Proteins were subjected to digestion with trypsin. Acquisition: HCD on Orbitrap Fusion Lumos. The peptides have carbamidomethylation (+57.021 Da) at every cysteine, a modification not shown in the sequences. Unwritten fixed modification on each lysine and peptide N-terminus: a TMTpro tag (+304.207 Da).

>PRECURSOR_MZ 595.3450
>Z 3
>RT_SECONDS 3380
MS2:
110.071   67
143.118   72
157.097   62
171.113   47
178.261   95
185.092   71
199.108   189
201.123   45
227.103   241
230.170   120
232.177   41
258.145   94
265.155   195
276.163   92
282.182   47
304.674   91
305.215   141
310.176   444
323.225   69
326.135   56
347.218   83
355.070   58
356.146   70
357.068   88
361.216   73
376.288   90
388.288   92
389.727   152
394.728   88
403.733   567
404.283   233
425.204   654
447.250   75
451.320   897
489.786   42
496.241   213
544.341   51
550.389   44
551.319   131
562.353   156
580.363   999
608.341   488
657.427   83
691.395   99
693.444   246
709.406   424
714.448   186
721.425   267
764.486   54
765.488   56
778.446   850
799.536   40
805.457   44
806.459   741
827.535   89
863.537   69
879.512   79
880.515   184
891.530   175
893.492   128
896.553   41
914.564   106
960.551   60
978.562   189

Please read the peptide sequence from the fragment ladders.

With m/z 595.3450 and charge 3+, the precursor has a neutral mass of 1783.013 Da.

y series, reading in from the C-terminus, initial value water plus a proton (19.018):
y1 451.320: +432.302 = K(+304.21)
y2 580.363: +129.043 = E
y3 709.406: +129.043 = E
y4 806.459: +97.053 = P
y5 893.492: +87.033 = S
Subtracting the last y ion from MH+: 890.53 = an open gap

b-ion series, N-terminus onward, starting at 1.007 (a proton):
b1 404.283: +403.276 = V with the terminal +304.21
b2 551.319: +147.036 = M(+15.99)
b3 608.341: +57.022 = G
b4 721.425: +113.084 = L/I
b5 778.446: +57.021 = G
b6 891.530: +113.084 = L/I
b7 978.562: +87.032 = S

Record: peptide VM(ox)GLGLSPEEK, matched; mass 1783.005 Da, calculated. The steps do not tell L from I, so the letters chosen there are not shown by the ladders.

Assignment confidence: firm
Fragment matches: 143.118 = GL-CO internal; 157.097 = SP-CO internal; 171.113 = GL internal; 185.092 = SP internal; 199.108 = PE-CO internal; 201.123 = LS internal; 227.103 = PE internal; 258.145 = GLS internal; 305.215 = tag ion; 356.146 = PEE internal; 376.288 = a1; 394.728 = y4-H2O^2; 403.733 = y4^2; 404.283 = b1; 447.250 = y5^2; 451.320 = y1; 544.341 = b3-CH4SO; 551.319 = b2; 562.353 = y2-H2O; 580.363 = y2; 608.341 = b3; 657.427 = b4-CH4SO; 691.395 = y3-H2O; 709.406 = y3; 714.448 = b5-CH4SO; 721.425 = b4; 778.446 = b5; 806.459 = y4; 827.535 = b6-CH4SO; 863.537 = a6; 891.530 = b6; 893.492 = y5; 914.564 = b7-CH4SO; 960.551 = b7-H2O; 978.562 = b7